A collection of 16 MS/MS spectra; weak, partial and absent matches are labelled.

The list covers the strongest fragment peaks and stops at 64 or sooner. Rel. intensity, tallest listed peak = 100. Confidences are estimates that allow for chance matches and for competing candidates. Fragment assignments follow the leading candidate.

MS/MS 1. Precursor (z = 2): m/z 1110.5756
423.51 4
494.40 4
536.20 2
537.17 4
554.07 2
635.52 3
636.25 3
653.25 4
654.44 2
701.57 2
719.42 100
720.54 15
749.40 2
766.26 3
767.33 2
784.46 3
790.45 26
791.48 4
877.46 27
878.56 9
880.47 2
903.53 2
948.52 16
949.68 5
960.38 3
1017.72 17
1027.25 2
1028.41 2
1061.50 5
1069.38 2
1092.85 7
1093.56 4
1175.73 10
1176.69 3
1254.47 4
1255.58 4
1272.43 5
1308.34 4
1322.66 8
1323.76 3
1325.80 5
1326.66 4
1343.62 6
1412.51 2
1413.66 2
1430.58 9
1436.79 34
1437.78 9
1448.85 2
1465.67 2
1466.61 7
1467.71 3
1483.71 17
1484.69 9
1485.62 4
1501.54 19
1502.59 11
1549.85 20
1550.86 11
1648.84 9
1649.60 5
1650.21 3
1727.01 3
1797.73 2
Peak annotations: 494.40 (y4) | 554.07 (b6-H2O) | 653.25 (b7-H2O) | 719.42 (y7) | 720.54 (y7 isotope) | 784.46 (b8) | 790.45 (y8) | 791.48 (y8 isotope) | 877.46 (y9) | 878.56 (y9 isotope) | 880.47 (b9-H2O) | 948.52 (y10) | 949.68 (y10 isotope) | 1017.72 (y20++ or a10) | 1061.50 (y11) | 1175.73 (y12) | 1176.69 (y12 isotope) | 1255.58 (b12-NH3) | 1322.66 (y13) | 1323.76 (y13 isotope) | 1325.80 (b13-H2O) | 1343.62 (b13) | 1413.66 (b14-NH3) | 1430.58 (b14) | 1436.79 (y14) | 1437.78 (y14 isotope) | 1483.71 (b15-H2O) | 1501.54 (b15) | 1502.59 (b15 isotope) | 1549.85 (y15) | 1550.86 (y15 isotope) | 1648.84 (y16) | 1727.01 (b18) | 1797.73 (b19)
Leading candidate: SVNN[Deamidated]GVVINFNLASAPGAATFR, leaning, 80% / SVN[Deamidated]NGVVINFNLASAPGAATFR, doubtful, 5%
Measured neutral mass: 2219.137 Da

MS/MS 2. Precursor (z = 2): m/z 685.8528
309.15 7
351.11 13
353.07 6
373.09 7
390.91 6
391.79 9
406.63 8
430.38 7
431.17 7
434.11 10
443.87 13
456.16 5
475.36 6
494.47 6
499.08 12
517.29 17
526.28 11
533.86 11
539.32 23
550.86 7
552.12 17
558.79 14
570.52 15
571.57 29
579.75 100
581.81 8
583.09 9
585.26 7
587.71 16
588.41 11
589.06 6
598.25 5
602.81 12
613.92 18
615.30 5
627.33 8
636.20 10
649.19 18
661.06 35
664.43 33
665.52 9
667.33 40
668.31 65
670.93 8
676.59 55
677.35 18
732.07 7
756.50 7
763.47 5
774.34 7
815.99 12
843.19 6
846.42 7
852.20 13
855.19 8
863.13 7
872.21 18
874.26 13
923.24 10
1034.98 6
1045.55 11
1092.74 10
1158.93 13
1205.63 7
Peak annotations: 499.08 (y5) | 579.75 (y11++) | 636.20 (y12++) | 676.59 (prec-H2O++) | 855.19 (b8-NH3 or y8-H2O) | 872.21 (b8) | 1045.55 (y10)
Leading candidate: VIIN[Deamidated]GENMPGTPK, tentative, 50% / VIINGEN[Deamidated]MPGTPK, doubtful, 30%
Measured neutral mass: 1369.691 Da

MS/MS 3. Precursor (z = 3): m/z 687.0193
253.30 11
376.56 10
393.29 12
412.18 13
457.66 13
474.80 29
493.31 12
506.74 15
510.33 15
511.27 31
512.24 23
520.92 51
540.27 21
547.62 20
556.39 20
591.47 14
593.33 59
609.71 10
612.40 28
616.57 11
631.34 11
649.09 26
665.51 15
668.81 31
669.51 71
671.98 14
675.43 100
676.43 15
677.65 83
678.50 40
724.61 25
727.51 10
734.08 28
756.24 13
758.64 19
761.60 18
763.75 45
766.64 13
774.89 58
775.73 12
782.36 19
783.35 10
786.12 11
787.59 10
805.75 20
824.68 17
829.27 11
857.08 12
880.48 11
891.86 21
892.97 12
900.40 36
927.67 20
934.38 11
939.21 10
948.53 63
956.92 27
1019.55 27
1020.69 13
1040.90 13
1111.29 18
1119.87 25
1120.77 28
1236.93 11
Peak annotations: 412.18 (b5) | 474.80 (y8++) | 493.31 (b6-H2O) | 510.33 (y9++) | 511.27 (b6) | 520.92 (b11++) | 556.39 (b12++) | 593.33 (y4) | 612.40 (b7) | 649.09 (b14++) | 677.65 (b15++) | 724.61 (y13++) | 734.08 (b16++) | 774.89 (y14++) | 824.68 (y15++) | 900.40 (b18++) | 948.53 (y8) | 1019.55 (y9) | 1020.69 (y9 isotope)
Leading candidate: VGSPAVTNSNIAGQGLDW[Dioxidation]LK, tentative, 40%
Measured neutral mass: 2058.036 Da

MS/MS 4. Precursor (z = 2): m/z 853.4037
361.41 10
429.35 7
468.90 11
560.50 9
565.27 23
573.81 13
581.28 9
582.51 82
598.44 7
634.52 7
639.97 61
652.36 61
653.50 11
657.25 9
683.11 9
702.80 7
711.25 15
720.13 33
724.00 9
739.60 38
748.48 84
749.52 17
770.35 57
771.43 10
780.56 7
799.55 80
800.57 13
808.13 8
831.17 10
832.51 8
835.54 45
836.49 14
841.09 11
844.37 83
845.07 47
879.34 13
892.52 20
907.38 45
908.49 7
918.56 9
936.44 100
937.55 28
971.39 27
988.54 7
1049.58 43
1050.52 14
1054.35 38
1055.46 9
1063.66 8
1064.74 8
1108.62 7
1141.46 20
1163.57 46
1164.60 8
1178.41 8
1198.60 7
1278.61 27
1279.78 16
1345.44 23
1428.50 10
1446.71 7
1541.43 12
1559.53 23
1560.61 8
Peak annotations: 361.41 (y3) | 468.90 (y8++) | 565.27 (y5) | 582.51 (y10++) | 652.36 (y6) | 653.50 (y6 isotope) | 657.25 (b6) | 724.00 (b13++) | 739.60 (y13++) | 770.35 (b7) | 771.43 (b7 isotope) | 780.56 (b14++) | 799.55 (y7) | 800.57 (y7 isotope) | 844.37 (prec-H2O++) | 879.34 (a8) | 907.38 (b8) | 908.49 (b8 isotope) | 936.44 (y8) | 937.55 (y8 isotope) | 1049.58 (y9) | 1050.52 (y9 isotope) | 1054.35 (b9) | 1055.46 (b9 isotope) | 1141.46 (b10) | 1163.57 (y10) | 1164.60 (y10 isotope) | 1198.60 (b11) | 1345.44 (b12) | 1428.50 (b13-H2O) | 1446.71 (b13) | 1559.53 (b14) | 1560.61 (b14 isotope)
Leading candidate: VEGC[Carbamidomethyl]N[Ammonia-loss]NIHFSGFTLK, tentative, 60% / VEGC[Carbamidomethyl]NN[Ammonia-loss]IHFSGFTLK, doubtful, 10%
Measured neutral mass: 1704.793 Da

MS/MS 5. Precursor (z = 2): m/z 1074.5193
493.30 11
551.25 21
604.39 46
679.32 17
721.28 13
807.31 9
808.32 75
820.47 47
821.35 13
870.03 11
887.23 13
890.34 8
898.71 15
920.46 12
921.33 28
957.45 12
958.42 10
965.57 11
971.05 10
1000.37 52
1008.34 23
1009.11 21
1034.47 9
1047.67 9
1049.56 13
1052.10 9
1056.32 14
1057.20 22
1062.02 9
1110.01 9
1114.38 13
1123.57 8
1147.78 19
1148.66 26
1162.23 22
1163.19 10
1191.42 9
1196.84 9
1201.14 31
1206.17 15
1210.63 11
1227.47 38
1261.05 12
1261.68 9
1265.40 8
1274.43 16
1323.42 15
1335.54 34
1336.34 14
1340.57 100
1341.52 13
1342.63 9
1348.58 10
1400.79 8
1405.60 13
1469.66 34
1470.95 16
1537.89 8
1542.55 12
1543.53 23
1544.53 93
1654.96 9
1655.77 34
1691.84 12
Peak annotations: 493.30 (y4) | 604.39 (b5) | 679.32 (y6) | 808.32 (y7) | 887.23 (b8) | 921.33 (y8) | 1000.37 (b9) | 1034.47 (y9) | 1114.38 (b10) | 1148.66 (y10) | 1210.63 (b11-NH3) | 1227.47 (b11) | 1261.68 (y11) | 1340.57 (b12) | 1341.52 (b12 isotope) | 1469.66 (b13) | 1544.53 (y14) | 1655.77 (b15) | 1691.84 (y15)
Leading candidate: ITQNFPGEINLIEN[Deamidated]AC[Carbamidomethyl]NSL, leaning, 80% / ITQNFPGEINLIENAC[Carbamidomethyl]N[Deamidated]SL, doubtful, 15%
Measured neutral mass: 2147.024 Da

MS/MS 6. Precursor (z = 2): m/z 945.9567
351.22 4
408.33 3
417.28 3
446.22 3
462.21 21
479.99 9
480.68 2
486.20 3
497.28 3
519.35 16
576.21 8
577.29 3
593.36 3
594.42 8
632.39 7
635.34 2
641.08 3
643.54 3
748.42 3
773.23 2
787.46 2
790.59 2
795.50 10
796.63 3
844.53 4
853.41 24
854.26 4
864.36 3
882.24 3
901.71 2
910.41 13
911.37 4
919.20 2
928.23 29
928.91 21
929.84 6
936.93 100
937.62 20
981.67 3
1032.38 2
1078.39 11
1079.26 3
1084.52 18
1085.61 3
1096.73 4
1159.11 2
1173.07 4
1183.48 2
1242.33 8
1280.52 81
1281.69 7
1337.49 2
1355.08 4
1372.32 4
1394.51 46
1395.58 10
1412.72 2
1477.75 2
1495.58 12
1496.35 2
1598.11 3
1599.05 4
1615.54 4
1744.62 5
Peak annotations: 462.21 (y3) | 479.99 (b5-NH3) | 497.28 (b5) | 519.35 (y4) | 593.36 (b6-H2O) | 594.42 (b6-NH3) | 632.39 (y5) | 748.42 (y12++) | 795.50 (y6) | 796.63 (y6 isotope) | 853.41 (y14++) | 910.41 (y7) | 911.37 (y7 isotope) | 936.93 (prec-H2O++) | 1078.39 (b10-H2O) | 1079.26 (b10-H2O isotope) | 1084.52 (y8) | 1085.61 (y8 isotope) | 1183.48 (y9) | 1280.52 (y10) | 1281.69 (y10 isotope) | 1394.51 (y11) | 1395.58 (y11 isotope) | 1412.72 (b13-NH3) | 1477.75 (y12-H2O) | 1495.58 (y12) | 1615.54 (b14)
Leading candidate: QGPLTNPVC[Propionamide]DYLGWEK, leaning, 75%
Measured neutral mass: 1889.899 Da

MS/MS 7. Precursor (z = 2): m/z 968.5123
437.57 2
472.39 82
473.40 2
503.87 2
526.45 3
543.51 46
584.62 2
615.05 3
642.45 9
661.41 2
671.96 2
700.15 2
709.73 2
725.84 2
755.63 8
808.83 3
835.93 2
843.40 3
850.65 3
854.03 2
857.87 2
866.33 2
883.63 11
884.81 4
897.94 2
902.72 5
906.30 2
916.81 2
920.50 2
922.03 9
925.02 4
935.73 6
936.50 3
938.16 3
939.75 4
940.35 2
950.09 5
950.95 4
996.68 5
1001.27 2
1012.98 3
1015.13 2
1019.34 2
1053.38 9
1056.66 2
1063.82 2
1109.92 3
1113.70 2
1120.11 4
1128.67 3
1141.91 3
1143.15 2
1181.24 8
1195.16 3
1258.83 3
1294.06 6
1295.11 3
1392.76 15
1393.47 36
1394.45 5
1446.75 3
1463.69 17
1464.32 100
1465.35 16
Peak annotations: 472.39 (y4) | 473.40 (y4 isotope) | 526.45 (y5-NH3) | 543.51 (y5) | 642.45 (y6) | 755.63 (y7) | 883.63 (y9) | 884.81 (y9 isotope) | 940.35 (b8) | 996.68 (y10) | 1053.38 (b9) | 1109.92 (y11) | 1393.47 (b13) | 1394.45 (b13 isotope) | 1446.75 (b14-H2O)
Leading candidate: [Formyl]-DGYQYATILGALVAPLSR, tentative, 40%
Measured neutral mass: 1935.010 Da

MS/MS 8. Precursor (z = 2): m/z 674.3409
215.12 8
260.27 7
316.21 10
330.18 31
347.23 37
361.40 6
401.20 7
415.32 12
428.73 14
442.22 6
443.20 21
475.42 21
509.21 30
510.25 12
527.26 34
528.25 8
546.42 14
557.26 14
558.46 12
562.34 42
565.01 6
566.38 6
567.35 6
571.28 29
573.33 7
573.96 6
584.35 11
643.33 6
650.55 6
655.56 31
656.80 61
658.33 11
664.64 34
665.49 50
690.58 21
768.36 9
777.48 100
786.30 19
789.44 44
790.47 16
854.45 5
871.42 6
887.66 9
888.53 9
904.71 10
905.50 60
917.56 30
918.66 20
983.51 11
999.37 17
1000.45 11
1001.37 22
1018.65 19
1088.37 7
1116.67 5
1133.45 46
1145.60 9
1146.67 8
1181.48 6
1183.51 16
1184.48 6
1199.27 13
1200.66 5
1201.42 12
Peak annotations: 215.12 (b2) | 260.27 (y2) | 330.18 (b3) | 347.23 (y3) | 415.32 (a4) | 443.20 (b4) | 475.42 (y4) | 562.34 (y5) | 567.35 (y10++) | 571.28 (b5) | 658.33 (b6) | 665.49 (prec-H2O++) | 690.58 (y6) | 768.36 (b7-H2O) | 777.48 (y7) | 786.30 (b7) | 888.53 (y8-NH3) | 905.50 (y8) | 983.51 (b9-H2O) | 1001.37 (b9) | 1018.65 (y9) | 1088.37 (b10) | 1116.67 (y10-NH3) | 1133.45 (y10) | 1183.51 (b11-H2O) | 1201.42 (b11)
Leading candidate: AE[Methyl]DLQSQSQSLK, fairly confident, 90%
Elemental formula: C55H94N16O23
Cleavages seen: 10 of 11
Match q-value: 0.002
Measured neutral mass: 1346.667 Da

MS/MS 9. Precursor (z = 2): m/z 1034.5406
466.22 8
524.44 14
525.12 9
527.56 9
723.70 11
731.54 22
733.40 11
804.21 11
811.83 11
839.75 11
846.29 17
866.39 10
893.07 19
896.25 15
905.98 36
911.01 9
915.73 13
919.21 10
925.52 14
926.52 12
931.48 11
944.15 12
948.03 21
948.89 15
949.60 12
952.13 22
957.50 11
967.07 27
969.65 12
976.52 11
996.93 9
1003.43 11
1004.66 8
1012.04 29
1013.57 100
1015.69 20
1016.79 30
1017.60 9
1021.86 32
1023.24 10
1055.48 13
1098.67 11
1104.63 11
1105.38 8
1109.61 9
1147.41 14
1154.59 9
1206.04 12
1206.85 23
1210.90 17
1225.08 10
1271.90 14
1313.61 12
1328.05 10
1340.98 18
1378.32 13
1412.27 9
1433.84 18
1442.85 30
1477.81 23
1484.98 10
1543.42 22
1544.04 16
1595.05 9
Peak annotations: 731.54 (y6) | 905.98 (y17++) | 925.52 (b10-NH3) | 949.60 (y18++) | 1013.57 (y9) | 1055.48 (b11) | 1442.85 (y13) | 1544.04 (y14)
Leading candidate: IGSPAVTN[Deamidated]SNIPGQGLDWLK, leaning, 75% / IGSPAVTNSN[Deamidated]IPGQGLDWLK, doubtful, 15%
Measured neutral mass: 2067.067 Da

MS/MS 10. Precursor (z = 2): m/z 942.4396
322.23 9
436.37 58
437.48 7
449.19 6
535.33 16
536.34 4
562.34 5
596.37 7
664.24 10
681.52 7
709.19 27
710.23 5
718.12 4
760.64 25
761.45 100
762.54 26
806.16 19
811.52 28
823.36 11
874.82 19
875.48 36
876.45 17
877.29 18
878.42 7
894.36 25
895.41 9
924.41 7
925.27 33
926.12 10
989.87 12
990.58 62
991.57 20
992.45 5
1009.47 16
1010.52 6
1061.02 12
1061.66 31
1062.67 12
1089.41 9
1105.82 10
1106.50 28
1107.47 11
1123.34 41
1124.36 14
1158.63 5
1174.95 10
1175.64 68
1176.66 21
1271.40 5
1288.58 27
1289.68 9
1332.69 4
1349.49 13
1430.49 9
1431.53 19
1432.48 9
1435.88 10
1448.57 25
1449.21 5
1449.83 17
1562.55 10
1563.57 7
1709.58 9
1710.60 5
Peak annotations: 322.23 (y2) | 436.37 (y3) | 437.48 (y3 isotope) | 449.19 (b3) | 535.33 (y4) | 536.34 (y4 isotope) | 596.37 (b4) | 664.24 (y5) | 681.52 (a5) | 709.19 (b5) | 710.23 (b5 isotope) | 761.45 (y6) | 762.54 (y6 isotope) | 811.52 (y13++) | 823.36 (b6) | 875.48 (y7) | 877.29 (b7-NH3) | 878.42 (b7-NH3 isotope) | 894.36 (b7) | 895.41 (b7 isotope) | 990.58 (y8) | 991.57 (y8 isotope) | 1009.47 (b8) | 1010.52 (b8 isotope) | 1061.66 (y9) | 1062.67 (y9 isotope) | 1106.50 (b9-NH3) | 1107.47 (b9-NH3 isotope) | 1123.34 (b9) | 1124.36 (b9 isotope) | 1158.63 (y10-NH3) | 1175.64 (y10) | 1176.66 (y10 isotope) | 1288.58 (y11) | 1289.68 (y11 isotope) | 1332.69 (b11-NH3) | 1349.49 (b11) | 1431.53 (b12-NH3) | 1432.48 (b12-NH3 isotope) | 1435.88 (y12) | 1448.57 (b12) | 1562.55 (b13) | 1563.57 (b13 isotope) | 1709.58 (b14) | 1710.60 (b14 isotope)
Leading candidate: FDWFLNADNPQ[Deamidated]VNFR, fairly confident, 90% / FDWFLNADN[Deamidated]PQVNFR, doubtful, 5%
Elemental formula: C88H118N22O25
Cleavages seen: 13 of 14
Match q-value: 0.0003
Measured neutral mass: 1882.865 Da

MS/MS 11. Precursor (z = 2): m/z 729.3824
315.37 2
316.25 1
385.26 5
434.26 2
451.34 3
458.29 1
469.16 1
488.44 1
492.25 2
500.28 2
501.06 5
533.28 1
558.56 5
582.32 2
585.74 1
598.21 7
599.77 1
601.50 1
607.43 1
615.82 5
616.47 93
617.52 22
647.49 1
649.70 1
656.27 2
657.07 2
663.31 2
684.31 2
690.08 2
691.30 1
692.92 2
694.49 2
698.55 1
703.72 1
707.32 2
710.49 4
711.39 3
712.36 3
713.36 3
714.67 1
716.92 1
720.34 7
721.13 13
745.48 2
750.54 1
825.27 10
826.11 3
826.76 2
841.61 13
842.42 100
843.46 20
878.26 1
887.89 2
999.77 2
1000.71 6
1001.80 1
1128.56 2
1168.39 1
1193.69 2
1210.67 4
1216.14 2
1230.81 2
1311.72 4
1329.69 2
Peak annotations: 501.06 (y9++) | 558.56 (y10++) | 615.82 (y11++) | 616.47 (y6) | 617.52 (y6 isotope) | 710.49 (b6-NH3) | 713.36 (y7-H2O) | 720.34 (prec-H2O++) | 842.42 (b7) | 843.46 (b7 isotope) | 1000.71 (y9) | 1001.80 (y9 isotope) | 1210.67 (b11) | 1311.72 (b12)
Leading candidate: NLN[Deamidated]DIRDPGTLTK, fairly confident, 90% / N[Deamidated]LNDIRDPGTLTK, doubtful, 5%
Elemental formula: C61H104N18O23
Cleavages seen: 6 of 12
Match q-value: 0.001
Measured neutral mass: 1456.750 Da

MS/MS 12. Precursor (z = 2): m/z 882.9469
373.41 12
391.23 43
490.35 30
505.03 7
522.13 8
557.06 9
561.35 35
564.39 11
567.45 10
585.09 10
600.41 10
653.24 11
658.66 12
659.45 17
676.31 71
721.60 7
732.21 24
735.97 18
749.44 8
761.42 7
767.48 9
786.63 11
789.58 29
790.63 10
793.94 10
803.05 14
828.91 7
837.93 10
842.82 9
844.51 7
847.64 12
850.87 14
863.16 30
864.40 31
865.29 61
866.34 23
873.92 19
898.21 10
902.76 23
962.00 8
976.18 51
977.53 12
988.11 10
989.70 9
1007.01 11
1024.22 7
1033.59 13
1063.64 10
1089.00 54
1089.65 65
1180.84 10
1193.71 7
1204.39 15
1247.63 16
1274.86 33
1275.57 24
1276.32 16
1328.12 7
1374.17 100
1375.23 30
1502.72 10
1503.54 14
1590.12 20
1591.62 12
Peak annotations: 391.23 (y3) | 490.35 (y4) | 561.35 (y5) | 567.45 (b6-H2O) | 585.09 (b6) | 676.31 (y6) | 732.21 (b7) | 789.58 (y7) | 790.63 (y7 isotope) | 863.16 (b8) | 873.92 (prec-H2O++) | 1033.59 (y9) | 1089.65 (b10) | 1180.84 (y10) | 1247.63 (a12) | 1275.57 (b12)
Leading candidate: [Formyl]-VVDTAAFMLIDAVESR, fairly confident, 90%
Elemental formula: C77H125N19O26S
Cleavages seen: 8 of 15
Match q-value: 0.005
Measured neutral mass: 1763.879 Da

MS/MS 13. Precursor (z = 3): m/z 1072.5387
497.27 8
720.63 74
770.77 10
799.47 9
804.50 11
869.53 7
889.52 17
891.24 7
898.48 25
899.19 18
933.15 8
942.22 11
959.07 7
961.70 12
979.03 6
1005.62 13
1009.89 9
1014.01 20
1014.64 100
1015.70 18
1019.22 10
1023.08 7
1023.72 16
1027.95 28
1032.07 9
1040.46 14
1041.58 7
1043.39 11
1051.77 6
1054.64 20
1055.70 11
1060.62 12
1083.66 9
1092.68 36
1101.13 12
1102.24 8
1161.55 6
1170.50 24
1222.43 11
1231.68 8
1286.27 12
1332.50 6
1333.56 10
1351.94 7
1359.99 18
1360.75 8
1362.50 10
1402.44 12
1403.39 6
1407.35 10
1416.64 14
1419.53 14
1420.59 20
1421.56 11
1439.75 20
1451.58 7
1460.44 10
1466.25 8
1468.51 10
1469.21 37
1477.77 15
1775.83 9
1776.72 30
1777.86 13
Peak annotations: 497.27 (b5) | 720.63 (y14++) | 770.77 (y15++) | 799.47 (y16++) | 804.50 (y7) | 869.53 (b8) | 898.48 (y18++) | 933.15 (y19-H2O++) | 942.22 (y19++) | 961.70 (y20-H2O++) | 979.03 (b19-H2O++) | 1014.64 (y9 or b20-H2O++) | 1019.22 (y21-H2O++) | 1023.72 (b20++) | 1027.95 (y21++) | 1083.66 (y22-H2O++) | 1092.68 (y22++) | 1161.55 (b10) | 1170.50 (y11) | 1231.68 (y24++) | 1333.56 (b12) | 1359.99 (y26++) | 1416.64 (y27++) | 1420.59 (b13) | 1421.56 (b13 isotope) | 1439.75 (y14) | 1466.25 (y28++) | 1469.21 (b29-H2O++) | 1776.72 (b17) | 1777.86 (b17 isotope)
Leading candidate: NGIVIEQDYEN[Deamidated]GSPTGTPTAGVPITDLTINK, fairly confident, 95%
Elemental formula: C139H223N35O52
Cleavages seen: 14 of 30
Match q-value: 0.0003
Measured neutral mass: 3214.594 Da

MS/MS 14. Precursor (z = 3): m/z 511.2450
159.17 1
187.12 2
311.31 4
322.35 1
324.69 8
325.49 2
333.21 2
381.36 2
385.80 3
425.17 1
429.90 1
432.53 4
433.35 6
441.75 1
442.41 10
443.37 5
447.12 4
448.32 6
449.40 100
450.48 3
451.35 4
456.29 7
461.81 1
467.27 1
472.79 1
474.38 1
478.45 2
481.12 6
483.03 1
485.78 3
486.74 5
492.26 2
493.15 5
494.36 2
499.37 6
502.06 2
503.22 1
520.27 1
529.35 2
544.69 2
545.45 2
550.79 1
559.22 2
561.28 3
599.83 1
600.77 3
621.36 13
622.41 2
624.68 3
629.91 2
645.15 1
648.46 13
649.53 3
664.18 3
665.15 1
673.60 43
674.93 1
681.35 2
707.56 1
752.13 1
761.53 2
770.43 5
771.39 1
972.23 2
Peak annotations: 187.12 (b2) | 311.31 (y6++) | 449.40 (y12+++) | 456.29 (b8++) | 485.78 (y9++) | 621.36 (y6) | 622.41 (y6 isotope) | 673.60 (y12++)
Leading candidate: DAPMFHIVTN[Deamidated]GNSK, leaning, 80% / DAPMFHIVTNGN[Deamidated]SK, doubtful, 15%
Measured neutral mass: 1530.713 Da

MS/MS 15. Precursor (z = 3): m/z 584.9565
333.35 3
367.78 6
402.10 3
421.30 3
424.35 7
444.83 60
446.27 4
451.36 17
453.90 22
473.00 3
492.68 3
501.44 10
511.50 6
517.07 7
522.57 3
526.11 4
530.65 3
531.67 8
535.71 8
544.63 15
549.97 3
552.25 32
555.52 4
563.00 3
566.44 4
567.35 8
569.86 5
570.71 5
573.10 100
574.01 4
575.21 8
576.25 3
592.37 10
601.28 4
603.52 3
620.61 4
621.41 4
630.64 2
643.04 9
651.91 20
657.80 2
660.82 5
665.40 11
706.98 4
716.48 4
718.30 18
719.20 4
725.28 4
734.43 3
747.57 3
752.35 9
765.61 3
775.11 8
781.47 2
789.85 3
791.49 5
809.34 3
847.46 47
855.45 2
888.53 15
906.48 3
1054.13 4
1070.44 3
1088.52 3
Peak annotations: 424.35 (b8++) | 444.83 (y8-H2O++) | 446.27 (b4) | 451.36 (y3) | 453.90 (y8++) | 501.44 (b10++) | 535.71 (b11-H2O++) | 544.63 (b11++) | 552.25 (y4) | 592.37 (b12-H2O++) | 643.04 (b13-H2O++) | 651.91 (b13++) | 665.40 (y5) | 734.43 (y6-H2O) | 752.35 (y6) | 809.34 (y7) | 847.46 (b8) | 888.53 (y8-H2O) | 906.48 (y8) | 1088.52 (b11)
Leading candidate: KGFIDN[Deamidated]GNPGSITFER, leaning, 80% / KGFIDNGN[Deamidated]PGSITFER, doubtful, 15%
Measured neutral mass: 1751.848 Da

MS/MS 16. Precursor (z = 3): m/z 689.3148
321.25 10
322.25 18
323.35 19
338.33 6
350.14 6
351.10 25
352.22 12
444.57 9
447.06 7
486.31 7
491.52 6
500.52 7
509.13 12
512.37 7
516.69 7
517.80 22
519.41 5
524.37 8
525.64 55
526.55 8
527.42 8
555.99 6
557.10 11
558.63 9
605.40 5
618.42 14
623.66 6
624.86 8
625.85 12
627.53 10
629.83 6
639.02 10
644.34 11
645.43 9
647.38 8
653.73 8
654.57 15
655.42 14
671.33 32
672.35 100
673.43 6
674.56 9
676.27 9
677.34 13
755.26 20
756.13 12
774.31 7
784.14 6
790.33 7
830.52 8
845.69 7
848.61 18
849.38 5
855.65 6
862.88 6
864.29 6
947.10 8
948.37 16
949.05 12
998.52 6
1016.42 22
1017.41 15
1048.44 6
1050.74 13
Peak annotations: 338.33 (y2) | 444.57 (b9++) | 509.13 (b10++) | 525.64 (y7++) | 557.10 (b6 or b11++) | 639.02 (b12++) | 674.56 (b13++) | 755.26 (y11++) | 790.33 (y5) | 830.52 (b8) | 848.61 (y13++) | 948.37 (y15++) | 1016.42 (b10) | 1017.41 (b10 isotope)
Leading candidate: AVTVGEC[Carbamidomethyl]LGEPYAYW[Dioxidation]YR, fairly confident, 85%
Elemental formula: C94H132N22O29S
Cleavages seen: 9 of 16
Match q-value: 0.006
Measured neutral mass: 2064.923 Da

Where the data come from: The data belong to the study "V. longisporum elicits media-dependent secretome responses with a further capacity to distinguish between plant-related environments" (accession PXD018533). Source species: Verticillium longisporum. Sample details: strain: Vl43; material: culture supernatant (exoproteome); medium: simulated xylem medium; time: 4 days in test medium after 4 days pre-culture. The peptides come from proteins digested with trypsin. The instrument in this experiment was LTQ Orbitrap Velos; ions were fragmented by CID. MS2 resolution: low (0.5 m/z tolerance).